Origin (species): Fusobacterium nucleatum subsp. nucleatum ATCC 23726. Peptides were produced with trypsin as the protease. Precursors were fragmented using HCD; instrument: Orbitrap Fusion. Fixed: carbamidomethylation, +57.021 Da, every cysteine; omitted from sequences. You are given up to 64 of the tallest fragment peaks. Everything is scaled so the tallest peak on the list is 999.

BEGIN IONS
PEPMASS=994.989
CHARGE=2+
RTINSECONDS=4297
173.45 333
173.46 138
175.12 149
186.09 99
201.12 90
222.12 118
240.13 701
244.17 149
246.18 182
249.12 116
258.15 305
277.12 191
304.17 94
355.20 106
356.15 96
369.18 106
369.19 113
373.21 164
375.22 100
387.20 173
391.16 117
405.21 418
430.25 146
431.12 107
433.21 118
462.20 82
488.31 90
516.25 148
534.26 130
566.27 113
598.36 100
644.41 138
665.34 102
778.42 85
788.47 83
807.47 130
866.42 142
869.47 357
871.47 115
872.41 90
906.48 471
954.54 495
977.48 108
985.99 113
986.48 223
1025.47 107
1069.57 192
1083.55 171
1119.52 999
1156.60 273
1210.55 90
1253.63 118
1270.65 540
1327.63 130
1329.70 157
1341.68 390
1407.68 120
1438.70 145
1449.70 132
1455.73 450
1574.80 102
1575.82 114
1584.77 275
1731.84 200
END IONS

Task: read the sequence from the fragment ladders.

The precursor sits at m/z 994.989 with charge 2+, so the neutral mass is 1987.963 Da.

With water plus a proton (19.018) as the starting point, the y ladder from the C-terminus reads:
y2 246.18: +227.16 = tentatively K + V, order unknown
y3 375.22: +129.04 = E
y4 488.31: +113.09 = L/I
y5 644.41: +156.10 = R
y6 807.47: +163.06 = Y
y7 954.54: +147.07 = F
y8 1069.57: +115.03 = D
y9 1156.60: +87.03 = S
y10 1270.65: +114.05 = N
y11 1341.68: +71.03 = A
y12 1455.73: +114.05 = N
y13 1584.77: +129.04 = E
y14 1731.84: +147.07 = F
Subtract the last y ion from the whole peptide (MH+): 257.13 = tentatively A + W, or E + K, or R + T, order unknown

Start at 1.007 (a proton) and follow the b series from the N-terminus:
b2 258.15: +257.14 = tentatively E + K, or R + T, order unknown
b3 405.21: +147.06 = F
b4 534.26: +129.05 = E

These steps get as far as (257.14 Da)FENANSDFYRLE(227.16 Da), leaving the gaps open. I and L are not distinguished.

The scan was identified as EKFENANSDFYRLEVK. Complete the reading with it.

Gap 257.14 -> EK (257.138)
Gap 227.16 -> VK (227.163)
Peptide mass: 1987.964 Da (calculated).

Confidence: secure, 99%
Assigned peaks: b2-H2O (240.13); y10 (1270.65); y7 (954.54); y12 (1455.73); b3 (405.21); y11 (1341.68); b2 (258.15); y13 (1584.77); y9 (1156.60); precursor-NH3 2+ (986.48); y14 (1731.84); y8 (1069.57); int. FE (277.12); y2 (246.18); b3-H2O (387.20); b4-H2O (516.25); y12-NH3 (1438.70); y14 2+ (866.42); y5 (644.41); y6 (807.47); b4 (534.26); y10-NH3 (1253.63); int. FEN (391.16); int. FE-CO (249.12); precursor-H2O 2+ (985.99); y3 (375.22); int. NA (186.09); b14 2+ (872.41); y4 (488.31); int. FENA (462.20)